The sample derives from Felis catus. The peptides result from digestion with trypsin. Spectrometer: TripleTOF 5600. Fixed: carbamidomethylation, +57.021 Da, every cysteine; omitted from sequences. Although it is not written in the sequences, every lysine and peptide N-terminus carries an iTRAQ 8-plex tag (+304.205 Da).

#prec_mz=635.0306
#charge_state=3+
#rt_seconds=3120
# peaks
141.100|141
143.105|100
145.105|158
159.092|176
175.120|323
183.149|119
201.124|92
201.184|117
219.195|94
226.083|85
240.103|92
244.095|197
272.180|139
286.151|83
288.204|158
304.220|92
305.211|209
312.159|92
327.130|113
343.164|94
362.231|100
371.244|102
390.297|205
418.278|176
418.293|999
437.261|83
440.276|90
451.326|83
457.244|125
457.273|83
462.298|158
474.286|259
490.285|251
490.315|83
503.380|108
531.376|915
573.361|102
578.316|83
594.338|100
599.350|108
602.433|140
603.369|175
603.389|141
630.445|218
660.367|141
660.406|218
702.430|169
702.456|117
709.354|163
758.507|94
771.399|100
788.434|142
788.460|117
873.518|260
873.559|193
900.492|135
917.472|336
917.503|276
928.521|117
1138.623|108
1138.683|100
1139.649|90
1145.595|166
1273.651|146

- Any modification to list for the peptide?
  Modifications to report: none.

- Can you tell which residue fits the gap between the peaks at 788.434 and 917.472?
  The spacing of 129.038 matches glutamate (E), whose residue mass is 129.043.

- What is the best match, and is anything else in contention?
  1. LLVQDIEQSVWIR | secure

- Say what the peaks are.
  immonium W = 159.092; y1+ = 175.120; int QD = 244.095; y2+ = 288.204; whole tag = 305.211; a1+ = 390.297; b1+ = 418.293; y3+ = 474.286; a2+ = 503.380; b2+ = 531.376; y4+ = 573.361; b3+ = 630.445; b4+ = 758.507; y6+ = 788.434; b5+ = 873.518; y7+ = 917.472; y9+ = 1145.595; y10+ = 1273.651

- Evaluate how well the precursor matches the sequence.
  Error in ppm: -9.5 (calculated m/z 635.0367).

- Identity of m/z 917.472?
  The annotation at m/z 917.472 is y7+, which stands for the last 7 residues (EQSVWIR), charge 1+.